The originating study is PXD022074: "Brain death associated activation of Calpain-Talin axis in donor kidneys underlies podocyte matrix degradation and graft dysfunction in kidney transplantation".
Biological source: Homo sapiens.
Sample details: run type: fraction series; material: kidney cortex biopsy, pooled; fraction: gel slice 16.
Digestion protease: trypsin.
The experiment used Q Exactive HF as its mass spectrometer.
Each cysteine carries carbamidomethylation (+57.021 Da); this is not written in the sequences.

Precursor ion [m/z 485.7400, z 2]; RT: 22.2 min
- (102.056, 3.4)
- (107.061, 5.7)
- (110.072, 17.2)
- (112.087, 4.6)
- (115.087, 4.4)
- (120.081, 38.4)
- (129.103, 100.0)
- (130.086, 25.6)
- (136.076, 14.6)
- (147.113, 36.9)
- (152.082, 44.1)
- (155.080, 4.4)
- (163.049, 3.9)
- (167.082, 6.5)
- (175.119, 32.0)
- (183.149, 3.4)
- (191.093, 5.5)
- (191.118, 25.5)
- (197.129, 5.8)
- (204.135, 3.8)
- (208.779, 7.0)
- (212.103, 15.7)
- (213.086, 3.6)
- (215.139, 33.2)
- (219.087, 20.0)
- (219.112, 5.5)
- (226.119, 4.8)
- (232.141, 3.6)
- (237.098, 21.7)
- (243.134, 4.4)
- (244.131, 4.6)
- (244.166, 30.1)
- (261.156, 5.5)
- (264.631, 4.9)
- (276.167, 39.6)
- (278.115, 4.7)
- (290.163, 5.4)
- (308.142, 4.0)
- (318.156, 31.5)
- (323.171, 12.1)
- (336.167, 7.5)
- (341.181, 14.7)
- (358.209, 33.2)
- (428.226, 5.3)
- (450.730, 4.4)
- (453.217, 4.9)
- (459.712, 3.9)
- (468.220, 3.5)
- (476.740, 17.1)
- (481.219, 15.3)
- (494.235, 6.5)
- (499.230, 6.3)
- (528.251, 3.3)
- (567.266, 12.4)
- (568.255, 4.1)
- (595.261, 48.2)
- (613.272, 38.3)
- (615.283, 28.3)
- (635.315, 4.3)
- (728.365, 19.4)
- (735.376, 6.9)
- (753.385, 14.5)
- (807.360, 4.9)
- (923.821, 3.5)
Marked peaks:
  147.113 y1
  261.156 y2
  358.209 y3
  635.315 y5
  237.098 b2
  336.167 b3
  499.230 b4
  613.272 b5
  129.103 y1-H2O
  130.086 y1-NH3
  244.131 y2-NH3
  341.181 y3-NH3
  219.087 b2-H2O
  481.219 b4-H2O
  595.261 b5-H2O
  152.082 a1
  476.740 parent-H2O²⁺
  212.103 NP internal
  278.115 YN internal
  110.072 immonium H
  136.076 immonium Y
Ranking:
1) (+42.01)-HGVYNPNK (confidence 0.90)
PTMs: acetylation on the N-terminus | Protein match: Malate dehydrogenase, mitochondrial (MDH2, P40926) | Residues: 158-165 | Organism: Homo sapiens | Order taken from the database: H1-G2